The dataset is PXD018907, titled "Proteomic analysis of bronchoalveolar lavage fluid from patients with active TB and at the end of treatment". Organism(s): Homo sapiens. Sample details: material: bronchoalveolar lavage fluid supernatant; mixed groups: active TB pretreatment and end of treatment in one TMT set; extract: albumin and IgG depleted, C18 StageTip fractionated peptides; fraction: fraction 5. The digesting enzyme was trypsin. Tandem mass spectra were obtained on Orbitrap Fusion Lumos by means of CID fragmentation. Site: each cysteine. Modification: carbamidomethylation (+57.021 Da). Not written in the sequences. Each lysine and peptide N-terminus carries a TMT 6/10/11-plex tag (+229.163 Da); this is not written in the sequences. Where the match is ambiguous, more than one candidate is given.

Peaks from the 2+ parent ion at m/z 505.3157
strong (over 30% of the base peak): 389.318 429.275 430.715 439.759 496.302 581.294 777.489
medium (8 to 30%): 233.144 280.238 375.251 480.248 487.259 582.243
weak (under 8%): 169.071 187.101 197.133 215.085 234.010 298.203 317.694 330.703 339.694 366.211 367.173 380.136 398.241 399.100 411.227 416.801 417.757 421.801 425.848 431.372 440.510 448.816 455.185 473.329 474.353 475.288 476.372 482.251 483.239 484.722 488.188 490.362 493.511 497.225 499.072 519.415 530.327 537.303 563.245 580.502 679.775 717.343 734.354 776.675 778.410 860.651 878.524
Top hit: HLTPVTL
Confidence: 0.95
Competing matches: n/a
PTMs: only the fixed ones | Chemical formula: C44[13C]4H81N10[15N]O12 | Calculated monoisotopic mass: 1008.6171 Da | Error: -0.2 ppm | Matched intensity: 45% | Cleavages seen: 4 of 6 | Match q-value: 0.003
Peak assignments: 197.133 = internal PV, 233.144 = y2, 330.703 = b4-H2O^2, 429.275 = y4, 439.759 = b6^2, 496.302 = parent-H2O^2, 530.327 = y5, 777.489 = b5, 878.524 = b6